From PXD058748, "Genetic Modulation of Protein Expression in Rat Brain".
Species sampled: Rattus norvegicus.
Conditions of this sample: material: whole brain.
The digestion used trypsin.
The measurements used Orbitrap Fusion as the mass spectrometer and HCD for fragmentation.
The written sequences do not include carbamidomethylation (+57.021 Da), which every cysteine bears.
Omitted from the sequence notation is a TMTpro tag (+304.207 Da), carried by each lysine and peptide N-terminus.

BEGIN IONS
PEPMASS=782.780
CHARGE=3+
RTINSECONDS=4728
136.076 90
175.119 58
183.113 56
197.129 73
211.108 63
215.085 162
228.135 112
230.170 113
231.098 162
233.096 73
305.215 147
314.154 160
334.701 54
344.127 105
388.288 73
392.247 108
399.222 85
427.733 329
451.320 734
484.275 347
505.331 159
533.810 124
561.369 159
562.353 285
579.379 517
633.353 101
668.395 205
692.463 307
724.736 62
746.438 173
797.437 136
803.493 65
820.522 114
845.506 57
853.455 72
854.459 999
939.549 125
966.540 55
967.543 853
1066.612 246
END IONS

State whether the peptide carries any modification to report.
None.

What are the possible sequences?
SLYEGLVMTEVQIQK
How sure: near certain, 99%

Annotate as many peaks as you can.
mz,ion
451.320,y1
579.379,y2
692.463,y3
820.522,y4
392.247,b1
505.331,b2
668.395,b3
797.437,b4
854.459,b5
967.543,b6
1066.612,b7
561.369,y2-18
562.353,y2-17
803.493,y4-17
939.549,a6
215.085,MT-18 internal
228.135,VQ internal
231.098,TE internal
233.096,MT internal
399.222,EGLV internal
136.076,Imm-Y
305.215,tag ion

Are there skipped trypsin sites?
Zero.

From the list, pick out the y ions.
y1, y2, y3 and y4.

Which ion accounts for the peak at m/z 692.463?
Ion: y3. m/z: 692.463. Corresponds to the last 3 residues (IQK), charge 1+.

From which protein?
GrpE protein homolog 1, mitochondrial (Grpel1, P97576), residues 139 to 153.